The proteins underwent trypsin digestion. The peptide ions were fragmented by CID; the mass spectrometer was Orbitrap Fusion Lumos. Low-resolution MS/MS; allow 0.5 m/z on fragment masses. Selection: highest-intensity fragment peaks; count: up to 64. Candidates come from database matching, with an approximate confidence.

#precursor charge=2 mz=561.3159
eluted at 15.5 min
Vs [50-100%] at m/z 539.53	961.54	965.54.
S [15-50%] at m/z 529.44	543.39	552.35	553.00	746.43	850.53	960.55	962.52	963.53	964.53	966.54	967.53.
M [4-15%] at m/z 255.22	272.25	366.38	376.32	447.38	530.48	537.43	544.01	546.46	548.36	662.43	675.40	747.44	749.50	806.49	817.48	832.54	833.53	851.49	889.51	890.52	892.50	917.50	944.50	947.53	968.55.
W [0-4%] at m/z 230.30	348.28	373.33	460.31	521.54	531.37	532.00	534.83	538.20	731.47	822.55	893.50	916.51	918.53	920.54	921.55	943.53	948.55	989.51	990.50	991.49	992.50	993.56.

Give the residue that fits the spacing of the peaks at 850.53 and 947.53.
With a residue mass of 97.05, proline (P) matches the gap of 97.00.

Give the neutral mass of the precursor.
By the relation M = (m/z − 1.00728) × 2, M is 1120.617 Da.

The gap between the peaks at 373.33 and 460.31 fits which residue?
Measured gap 86.98 versus residue mass 87.03: a match to serine (S).

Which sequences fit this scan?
{"(+304.21)-AATNSTPR": "99%"}

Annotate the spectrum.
{"y2-NH3": 255.22, "y2": 272.25, "a1": 348.28, "y3": 373.33, "b1": 376.32, "b2": 447.38, "y4": 460.31, "b3": 548.36, "parent-H2O²⁺": 552.35, "b4": 662.43, "y6": 675.40, "b5-H2O": 731.47, "y7": 746.43, "y7 isotope": 747.44, "b5": 749.50, "a6": 822.55, "b6-H2O": 832.54, "b6": 850.53, "b6 isotope": 851.49, "b7": 947.53, "b7 isotope": 948.55}

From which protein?
Jupiter microtubule associated homolog 2 (Jpt2, Q5BK20), residues 129 to 136 (not unique: other genes encoding it, 1).

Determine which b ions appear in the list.
b1, b2, b3, b4, b5, b6 and b7.